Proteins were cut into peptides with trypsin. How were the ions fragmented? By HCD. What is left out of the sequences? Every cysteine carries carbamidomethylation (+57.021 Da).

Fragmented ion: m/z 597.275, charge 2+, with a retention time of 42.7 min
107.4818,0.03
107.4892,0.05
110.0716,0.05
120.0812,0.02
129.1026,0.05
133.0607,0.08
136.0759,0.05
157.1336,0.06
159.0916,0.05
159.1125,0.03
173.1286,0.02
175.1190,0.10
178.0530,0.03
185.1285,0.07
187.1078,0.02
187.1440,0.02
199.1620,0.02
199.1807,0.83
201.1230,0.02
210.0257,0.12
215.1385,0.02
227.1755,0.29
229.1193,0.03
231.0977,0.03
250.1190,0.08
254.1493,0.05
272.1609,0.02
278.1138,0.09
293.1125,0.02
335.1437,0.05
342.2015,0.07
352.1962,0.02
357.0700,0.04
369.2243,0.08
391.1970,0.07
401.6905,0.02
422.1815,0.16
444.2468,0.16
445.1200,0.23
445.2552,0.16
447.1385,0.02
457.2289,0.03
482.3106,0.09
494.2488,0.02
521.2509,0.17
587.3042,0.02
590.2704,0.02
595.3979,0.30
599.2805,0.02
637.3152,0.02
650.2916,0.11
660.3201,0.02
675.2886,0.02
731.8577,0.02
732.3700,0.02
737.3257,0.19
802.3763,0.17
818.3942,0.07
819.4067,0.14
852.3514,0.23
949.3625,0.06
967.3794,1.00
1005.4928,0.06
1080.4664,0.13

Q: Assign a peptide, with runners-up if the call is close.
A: LLDDSEVSCR
Probability: 0.99
Other possibilities: none in contention

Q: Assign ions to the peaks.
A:
967.3794  y8
199.1807  a2
227.1755  b2
852.3514  y7
737.3257  y6
521.2509  y4
422.1815  y3
1080.4664  y9
650.2916  y5
175.1190  y1
342.2015  b3
949.3625  y8-H2O
159.1125  VS-CO internal
457.2289  b4
229.1193  LD internal
201.1230  LD-CO internal
187.1078  VS internal
447.1385  DDSE internal

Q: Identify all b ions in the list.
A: b2, b3 and b4.

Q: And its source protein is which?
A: FERM domain-containing protein 3 (Frmd3, A0A8I5ZT99), residues 38 to 47.

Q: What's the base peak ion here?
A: The peak at m/z 967.3794 comes from y8, that is, the last 8 residues (DDSEVSCR), charge 1+.